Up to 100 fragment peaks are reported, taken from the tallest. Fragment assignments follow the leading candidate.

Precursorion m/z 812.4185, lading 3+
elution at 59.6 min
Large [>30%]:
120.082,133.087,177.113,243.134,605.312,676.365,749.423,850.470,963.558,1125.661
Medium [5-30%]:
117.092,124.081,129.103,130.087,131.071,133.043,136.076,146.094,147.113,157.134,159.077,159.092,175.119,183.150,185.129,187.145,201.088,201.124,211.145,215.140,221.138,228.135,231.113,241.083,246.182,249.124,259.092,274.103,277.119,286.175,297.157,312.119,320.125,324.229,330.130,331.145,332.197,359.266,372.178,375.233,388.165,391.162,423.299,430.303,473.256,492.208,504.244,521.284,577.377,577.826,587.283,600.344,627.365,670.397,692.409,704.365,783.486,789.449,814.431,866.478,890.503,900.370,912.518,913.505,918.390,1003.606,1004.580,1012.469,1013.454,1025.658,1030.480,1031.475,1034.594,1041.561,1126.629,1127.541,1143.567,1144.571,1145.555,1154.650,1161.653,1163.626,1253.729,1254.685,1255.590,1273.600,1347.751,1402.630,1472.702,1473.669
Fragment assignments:
147.113  y(1)
246.182  y(2)
359.266  y(3)
430.303  y(4)
577.377  y(5)
692.409  y(6)
749.423  y(7)
850.470  y(8)
963.558  y(9)
1034.594  y(10)
1163.626  y(11)
277.119  b(2)
391.162  b(3)
1030.480  b(8)
1143.567  b(9)
1472.702  b(12)
129.103  y(1)-H2O
130.087  y(1)-NH3
900.370  b(7)-NH3
1012.469  b(8)-H2O
1013.454  b(8)-NH3
1255.590  b(10)-NH3
249.124  a(2)
274.103  int. TGD
312.119  int. EEA-H2O
320.125  int. GDF
330.130  int. EEA
332.197  int. FAL
372.178  int. LEE
120.082  imm(F)
1031.475  b(8) M+1
1144.571  b(9) M+1
Sequences that fit:
* EFNGQH[Carbamidomethyl]FILEEAITGDFALVK | 0.65
Neutral mass: 2434.234 Da

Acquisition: Organism(s): Homo sapiens. The study asks how the ketone body enzyme OXCT1, which enters the nucleus after glucose deprivation, acts in liver cancer cells and affects immunotherapy response. Flag-tagged OXCT1 or empty vector was expressed in Huh7 cells with or without glucose deprivation, and interacting proteins were identified by Flag immunoprecipitation and mass spectrometry. Sample details: strain: Huh7; material: cells; extract: Flag immunoprecipitate, in-gel trypsin digest. Enzyme used for proteolysis: trypsin. The fragmentation method was HCD, and the measurements were made on Q Exactive HF-X.